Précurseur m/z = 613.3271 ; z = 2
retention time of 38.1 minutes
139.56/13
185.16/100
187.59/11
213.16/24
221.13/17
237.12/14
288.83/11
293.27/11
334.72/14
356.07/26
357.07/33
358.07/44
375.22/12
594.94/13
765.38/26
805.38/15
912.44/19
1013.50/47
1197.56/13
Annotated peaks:
m/z 375.22: y3
m/z 765.38: y6
m/z 912.44: y7
m/z 1013.50: y8
m/z 213.16: b2
m/z 185.16: a2
Peptide call: IVTFNEFLDK, high
Chemical formula: C58H88N12O17
Calculated monoisotopic mass: 1224.6390 Da
Error: +0.5 ppm
Share of listed intensity explained: 49%
Backbone bonds with an ion: 4 of 9
Observed mass: 1224.640 Da
Residues the ladder does not order: I1-V2, N5-F7, L8-K10

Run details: Conditions of this sample: organism: Plasmodium falciparum. Digestion enzyme: trypsin. These are HCD spectra.